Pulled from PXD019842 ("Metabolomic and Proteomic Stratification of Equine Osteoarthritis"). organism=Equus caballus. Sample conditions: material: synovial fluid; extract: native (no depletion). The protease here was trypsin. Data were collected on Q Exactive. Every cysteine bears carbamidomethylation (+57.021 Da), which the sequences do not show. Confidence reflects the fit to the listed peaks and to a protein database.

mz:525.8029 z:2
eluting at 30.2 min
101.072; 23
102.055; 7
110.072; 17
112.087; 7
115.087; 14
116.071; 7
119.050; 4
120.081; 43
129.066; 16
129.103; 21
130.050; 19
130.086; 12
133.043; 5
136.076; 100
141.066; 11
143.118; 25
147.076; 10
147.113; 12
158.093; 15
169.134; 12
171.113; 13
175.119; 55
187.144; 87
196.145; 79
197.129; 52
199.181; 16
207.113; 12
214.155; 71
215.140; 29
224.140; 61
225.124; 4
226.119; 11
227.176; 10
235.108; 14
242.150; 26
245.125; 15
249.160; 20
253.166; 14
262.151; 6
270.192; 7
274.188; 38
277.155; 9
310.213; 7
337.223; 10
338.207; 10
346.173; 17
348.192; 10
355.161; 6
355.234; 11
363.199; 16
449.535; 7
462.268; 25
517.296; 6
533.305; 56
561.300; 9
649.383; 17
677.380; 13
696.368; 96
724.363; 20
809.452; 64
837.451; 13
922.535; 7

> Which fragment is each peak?
147.113 y1+, 533.305 y5+, 696.368 y6+, 809.452 y7+, 922.535 y8+, 242.150 b2+, 355.234 b3+, 129.103 y1-H2O+, 130.086 y1-NH3+, 224.140 b2-H2O+, 225.124 b2-NH3+, 337.223 b3-H2O+, 338.207 b3-NH3+, 101.072 a1+, 214.155 a2+, 136.076 Y immonium

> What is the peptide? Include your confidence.
QLIYNKGSK - 0.99

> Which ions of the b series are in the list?
b2 and b3.